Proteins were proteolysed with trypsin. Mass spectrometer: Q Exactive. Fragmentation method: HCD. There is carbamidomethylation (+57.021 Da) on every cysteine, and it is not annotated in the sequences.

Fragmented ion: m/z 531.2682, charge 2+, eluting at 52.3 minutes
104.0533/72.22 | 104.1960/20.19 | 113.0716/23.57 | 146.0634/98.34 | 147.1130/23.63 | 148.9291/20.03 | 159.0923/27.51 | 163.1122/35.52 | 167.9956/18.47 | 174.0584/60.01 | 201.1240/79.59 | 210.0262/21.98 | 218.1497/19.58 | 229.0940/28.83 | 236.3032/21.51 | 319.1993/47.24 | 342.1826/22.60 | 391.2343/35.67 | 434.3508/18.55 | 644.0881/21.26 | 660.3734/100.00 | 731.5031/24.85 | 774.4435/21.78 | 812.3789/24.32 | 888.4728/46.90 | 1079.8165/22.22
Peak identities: 104.0533 (M immonium); 146.0634 (a(1)); 147.1130 (y(1)); 174.0584 (b(1)); 201.1240 (y(2)-NH3); 218.1497 (y(2)); 229.0940 (internal NN); 319.1993 (y(3)); 660.3734 (y(6)); 888.4728 (y(8))
Best hit: (+42.01)-MDINNLTAK 98%
Theoretical neutral mass: 1060.5223 Da
Share of listed intensity explained: 60%
Cleavages seen: 5 of 8
Residues the ladder does not order: D2-I3, N4-L6